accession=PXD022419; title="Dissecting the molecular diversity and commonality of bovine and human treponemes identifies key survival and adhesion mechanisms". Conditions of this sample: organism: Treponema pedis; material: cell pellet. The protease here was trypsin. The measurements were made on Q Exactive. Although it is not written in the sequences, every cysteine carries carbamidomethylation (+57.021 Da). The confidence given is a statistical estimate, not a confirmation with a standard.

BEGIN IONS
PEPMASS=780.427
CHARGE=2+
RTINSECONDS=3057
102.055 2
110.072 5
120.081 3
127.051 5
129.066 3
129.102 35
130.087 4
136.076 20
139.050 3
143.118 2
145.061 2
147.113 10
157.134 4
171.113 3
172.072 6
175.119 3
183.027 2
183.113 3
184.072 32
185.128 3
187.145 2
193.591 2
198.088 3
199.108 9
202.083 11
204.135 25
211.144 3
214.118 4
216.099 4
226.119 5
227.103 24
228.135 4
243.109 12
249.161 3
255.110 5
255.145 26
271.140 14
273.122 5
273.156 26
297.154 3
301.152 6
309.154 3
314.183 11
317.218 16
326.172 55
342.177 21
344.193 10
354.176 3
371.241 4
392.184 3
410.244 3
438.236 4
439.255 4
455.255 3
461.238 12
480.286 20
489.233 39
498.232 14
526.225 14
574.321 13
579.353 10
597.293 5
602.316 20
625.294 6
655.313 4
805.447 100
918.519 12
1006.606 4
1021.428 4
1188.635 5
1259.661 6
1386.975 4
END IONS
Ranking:
1. GSGVAGNVIPEVYIGK (confidence 99%)
Modified residues: none
Molecular formula: C70H114N18O22
Cleavages seen: 9 of 15
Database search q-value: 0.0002
From protein: Lipoprotein (TPE_0350, S6A2P1)
Precursor neutral mass: 1558.839 Da
Order taken from the database: G1-S2, A5-I9, P10-E11
Fragment annotation:
- 102.055: E immonium
- 127.051: b2-H2O+
- 129.102: y1-H2O+
- 130.087: y1-NH3+
- 136.076: Y immonium
- 145.061: b2+
- 147.113: y1+
- 184.072: b3-H2O+
- 202.083: b3+
- 204.135: y2+
- 228.135: internal-GVA
- 243.109: internal-AGN
- 271.140: internal-GNV
- 273.156: a4+
- 301.152: b4+
- 317.218: y3+
- 326.172: internal-PEV
- 342.177: internal-VAGN
- 354.176: b5-H2O+
- 392.184: internal-EVY
- 439.255: internal-VIPE
- 480.286: y4+
- 489.233: internal-PEVY
- 526.225: b7-NH3+
- 579.353: y5+
- 602.316: internal-PEVYI
- 625.294: b8-NH3+
- 805.447: y7+